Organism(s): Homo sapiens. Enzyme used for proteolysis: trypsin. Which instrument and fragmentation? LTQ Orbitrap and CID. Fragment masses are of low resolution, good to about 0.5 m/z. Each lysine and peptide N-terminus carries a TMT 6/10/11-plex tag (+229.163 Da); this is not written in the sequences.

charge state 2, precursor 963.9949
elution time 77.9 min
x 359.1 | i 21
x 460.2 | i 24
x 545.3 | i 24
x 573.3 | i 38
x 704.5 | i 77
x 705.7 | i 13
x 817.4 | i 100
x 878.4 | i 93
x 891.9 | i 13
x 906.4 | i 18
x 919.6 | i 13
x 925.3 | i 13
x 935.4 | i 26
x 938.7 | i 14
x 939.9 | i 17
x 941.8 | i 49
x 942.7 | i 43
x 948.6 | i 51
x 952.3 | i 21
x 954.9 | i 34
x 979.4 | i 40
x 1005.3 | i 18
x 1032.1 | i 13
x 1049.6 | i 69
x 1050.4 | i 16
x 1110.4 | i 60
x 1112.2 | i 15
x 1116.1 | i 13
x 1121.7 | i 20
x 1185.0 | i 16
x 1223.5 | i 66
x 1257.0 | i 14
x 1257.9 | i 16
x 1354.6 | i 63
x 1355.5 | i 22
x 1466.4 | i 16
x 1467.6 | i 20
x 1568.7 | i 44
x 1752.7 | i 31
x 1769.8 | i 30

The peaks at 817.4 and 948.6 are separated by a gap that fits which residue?
Peak-to-peak difference 131.2; matches methionine (M), residue mass 131.0.

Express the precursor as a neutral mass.
Computed: 1925.975 Da. Method: (m/z − 1.00728) × 2.

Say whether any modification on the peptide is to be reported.
No, none.

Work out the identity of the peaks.
878.4 (y_8) | 979.4 (y_9 +T) | 1110.4 (y_10 +M) | 1223.5 (y_11 +L) | 1354.6 (y_12 +M) | 1467.6 (y_13 +I) | 1568.7 (y_14 +T) | 359.1 (b_1 +E) | 460.2 (b_2 +T) | 573.3 (b_3 +I) | 704.5 (b_4 +M) | 817.4 (b_5 +L) | 948.6 (b_6 +M) | 1049.6 (b_7 +T) | 1752.7 (b_14) | 545.3 (a_3) | 954.9 (precursor-H2O 2+) | 1050.4 (b_7 isotope) | 1355.5 (y_12 isotope)

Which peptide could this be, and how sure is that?
ETIMLMTPGSFLSDR
Chance of being right: 99%

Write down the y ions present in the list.
y8, y9, y10, y11, y12, y13 and y14.

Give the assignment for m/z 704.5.
m/z 704.5 is identified as b_4, representing the first 4 residues (ETIM), charge 1+.

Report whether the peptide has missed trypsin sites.
No, none.

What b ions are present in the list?
b1, b2, b3, b4, b5, b6, b7 and b14.